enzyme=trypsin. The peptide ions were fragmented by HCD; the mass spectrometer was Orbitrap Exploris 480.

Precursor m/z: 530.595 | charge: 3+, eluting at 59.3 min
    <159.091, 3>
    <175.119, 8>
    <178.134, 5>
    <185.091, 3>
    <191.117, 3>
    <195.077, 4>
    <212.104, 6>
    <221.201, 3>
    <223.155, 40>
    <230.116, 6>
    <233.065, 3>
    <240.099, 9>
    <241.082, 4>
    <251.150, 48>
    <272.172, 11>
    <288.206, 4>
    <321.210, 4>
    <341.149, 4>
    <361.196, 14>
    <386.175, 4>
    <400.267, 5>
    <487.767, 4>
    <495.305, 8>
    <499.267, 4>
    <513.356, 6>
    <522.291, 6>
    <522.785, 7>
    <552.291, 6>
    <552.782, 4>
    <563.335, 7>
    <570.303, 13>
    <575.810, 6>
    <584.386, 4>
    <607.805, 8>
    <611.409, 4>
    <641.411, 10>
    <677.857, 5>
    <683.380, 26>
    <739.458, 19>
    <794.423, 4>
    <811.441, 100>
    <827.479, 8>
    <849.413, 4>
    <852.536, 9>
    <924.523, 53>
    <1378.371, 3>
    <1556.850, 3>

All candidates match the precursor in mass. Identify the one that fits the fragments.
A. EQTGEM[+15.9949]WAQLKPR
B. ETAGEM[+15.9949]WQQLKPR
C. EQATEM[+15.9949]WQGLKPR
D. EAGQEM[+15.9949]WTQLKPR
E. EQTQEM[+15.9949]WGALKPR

Result: E, EQTQEM[+15.9949]WGALKPR.

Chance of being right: 0.99
Annotated peaks: 159.091 immonium W; 175.119 y1; 230.116 a2; 240.099 b2-H2O; 241.082 b2-NH3; 272.172 y2; 321.210 y6 2+; 341.149 b3-H2O; 400.267 y3; 487.767 y8 2+; 513.356 y4; 552.291 y9 2+; 584.386 y5; 607.805 y10-NH3 2+; 641.411 y6